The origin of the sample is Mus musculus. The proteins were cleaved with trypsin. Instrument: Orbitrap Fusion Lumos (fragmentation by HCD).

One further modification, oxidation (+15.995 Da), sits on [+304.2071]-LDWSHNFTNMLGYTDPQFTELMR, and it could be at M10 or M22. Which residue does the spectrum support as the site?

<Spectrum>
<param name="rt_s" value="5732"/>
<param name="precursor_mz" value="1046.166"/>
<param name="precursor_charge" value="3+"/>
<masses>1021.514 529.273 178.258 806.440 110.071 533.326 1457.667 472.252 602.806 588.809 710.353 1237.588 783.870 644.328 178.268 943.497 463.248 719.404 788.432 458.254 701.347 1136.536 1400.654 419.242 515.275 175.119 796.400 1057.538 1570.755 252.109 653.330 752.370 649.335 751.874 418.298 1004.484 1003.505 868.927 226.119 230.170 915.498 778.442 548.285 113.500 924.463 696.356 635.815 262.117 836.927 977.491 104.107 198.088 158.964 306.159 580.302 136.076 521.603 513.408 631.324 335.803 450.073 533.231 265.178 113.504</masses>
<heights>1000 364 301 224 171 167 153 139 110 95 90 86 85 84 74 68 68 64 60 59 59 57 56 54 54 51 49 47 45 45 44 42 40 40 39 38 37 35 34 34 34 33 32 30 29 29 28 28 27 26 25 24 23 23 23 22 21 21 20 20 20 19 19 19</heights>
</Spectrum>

The modified residue is M10: [+304.2071]-LDWSHNFTNM[+15.9949]LGYTDPQFTELMR. M10, not M22, is consistent with y8 at 1021.514, y10 at 1237.588 and y12 at 1457.667.

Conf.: high, 99%
Fragment assignments: y8 (1021.51), b6^2 (529.27), b4 (806.44), imm H (110.07), b2 (533.33), y12 (1457.67), b5^2 (472.25), b7^2 (602.81), b9^2 (710.35), y10 (1237.59), b10^2 (783.87), b8-18^2 (644.33), b5 (943.50), b5-18^2 (463.25), b3 (719.40), b4-18 (788.43), b9-18^2 (701.35), y9 (1136.54), y11 (1400.65), y3 (419.24), y1 (175.12), y6 (796.40), b6 (1057.54), y13 (1570.76), internal HN (252.11), b8^2 (653.33), y5 (649.34), b1 (418.30), y8-17 (1004.48), y8-18 (1003.51), b12^2 (868.93), internal PQ (226.12), a5 (915.50), a4 (778.44), y4 (548.29), y7 (924.46), internal NF (262.12), y2 (306.16), imm Y (136.08), y5-18 (631.32)